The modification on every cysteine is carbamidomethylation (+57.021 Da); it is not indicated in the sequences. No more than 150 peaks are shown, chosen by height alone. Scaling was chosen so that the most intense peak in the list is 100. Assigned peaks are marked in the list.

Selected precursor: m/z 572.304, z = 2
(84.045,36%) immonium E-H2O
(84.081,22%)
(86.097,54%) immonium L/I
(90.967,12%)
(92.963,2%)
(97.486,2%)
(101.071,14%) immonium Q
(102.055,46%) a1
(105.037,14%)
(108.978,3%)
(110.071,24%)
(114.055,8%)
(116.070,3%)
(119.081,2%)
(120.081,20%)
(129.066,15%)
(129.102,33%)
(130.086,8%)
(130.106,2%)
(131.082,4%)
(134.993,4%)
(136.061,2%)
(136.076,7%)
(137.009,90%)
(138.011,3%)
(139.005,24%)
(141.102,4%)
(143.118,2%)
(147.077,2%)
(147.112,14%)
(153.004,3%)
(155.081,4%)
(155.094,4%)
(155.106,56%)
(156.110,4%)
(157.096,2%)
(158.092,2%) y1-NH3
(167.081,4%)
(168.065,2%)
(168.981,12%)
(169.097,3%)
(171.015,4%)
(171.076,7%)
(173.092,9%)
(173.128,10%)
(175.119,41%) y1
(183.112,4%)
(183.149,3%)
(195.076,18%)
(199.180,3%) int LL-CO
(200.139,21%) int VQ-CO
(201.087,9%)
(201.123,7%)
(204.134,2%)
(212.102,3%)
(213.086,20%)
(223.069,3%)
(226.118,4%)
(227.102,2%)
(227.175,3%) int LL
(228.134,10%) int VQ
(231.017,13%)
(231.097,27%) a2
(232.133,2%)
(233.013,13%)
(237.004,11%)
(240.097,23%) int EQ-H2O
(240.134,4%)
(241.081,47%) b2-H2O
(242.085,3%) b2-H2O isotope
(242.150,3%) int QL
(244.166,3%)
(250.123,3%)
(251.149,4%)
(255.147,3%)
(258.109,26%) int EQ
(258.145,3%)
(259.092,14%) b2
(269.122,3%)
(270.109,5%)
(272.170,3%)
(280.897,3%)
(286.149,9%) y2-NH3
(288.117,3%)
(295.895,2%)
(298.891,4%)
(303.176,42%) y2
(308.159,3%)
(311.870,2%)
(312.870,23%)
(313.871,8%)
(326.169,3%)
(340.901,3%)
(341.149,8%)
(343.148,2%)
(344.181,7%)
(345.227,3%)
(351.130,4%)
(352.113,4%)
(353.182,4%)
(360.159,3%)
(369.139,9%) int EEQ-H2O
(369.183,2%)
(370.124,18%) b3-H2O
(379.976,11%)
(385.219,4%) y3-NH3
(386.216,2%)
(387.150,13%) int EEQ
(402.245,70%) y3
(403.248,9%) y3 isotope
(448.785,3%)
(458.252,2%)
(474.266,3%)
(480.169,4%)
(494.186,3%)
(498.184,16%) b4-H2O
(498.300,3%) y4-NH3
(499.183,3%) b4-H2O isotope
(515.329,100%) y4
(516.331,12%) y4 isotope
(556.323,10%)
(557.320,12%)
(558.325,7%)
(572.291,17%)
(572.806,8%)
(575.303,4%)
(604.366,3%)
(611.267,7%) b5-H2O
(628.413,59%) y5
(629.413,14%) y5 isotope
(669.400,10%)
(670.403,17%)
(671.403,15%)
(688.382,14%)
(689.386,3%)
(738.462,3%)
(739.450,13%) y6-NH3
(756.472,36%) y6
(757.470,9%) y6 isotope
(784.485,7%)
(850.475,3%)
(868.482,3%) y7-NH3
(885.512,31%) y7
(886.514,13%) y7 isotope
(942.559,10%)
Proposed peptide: EEEQLLVQR
ID confidence: 99%
Runners-up: -
PTMs: none | Formula: C48H82N14O18 | Monoisotopic mass: 1142.5932 Da | Intensity explained: 50% | Bond coverage: 7 of 8 | Order not shown by the fragments: none
Probable co-eluting peptide: AESAIIVANPR (2+), giving 201.087 [b2], 272.170 [y2], 288.117 [b3], 386.216 [y3], 556.323 [y5], 669.400 [y6]

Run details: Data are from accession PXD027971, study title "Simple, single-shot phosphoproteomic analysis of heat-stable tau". Organisms in this study: Macaca mulatta and Rattus norvegicus. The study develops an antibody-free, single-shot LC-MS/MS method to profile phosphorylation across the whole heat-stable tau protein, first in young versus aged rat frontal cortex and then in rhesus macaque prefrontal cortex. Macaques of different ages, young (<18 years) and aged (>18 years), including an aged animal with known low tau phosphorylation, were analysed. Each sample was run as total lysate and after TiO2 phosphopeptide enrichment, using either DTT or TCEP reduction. Sample details: material: dorsolateral prefrontal cortex; time: 25.3 years of age; age group: aged; extract: heat-stable fraction, total lysate (unenriched). enzyme=trypsin. Spectra from Q Exactive.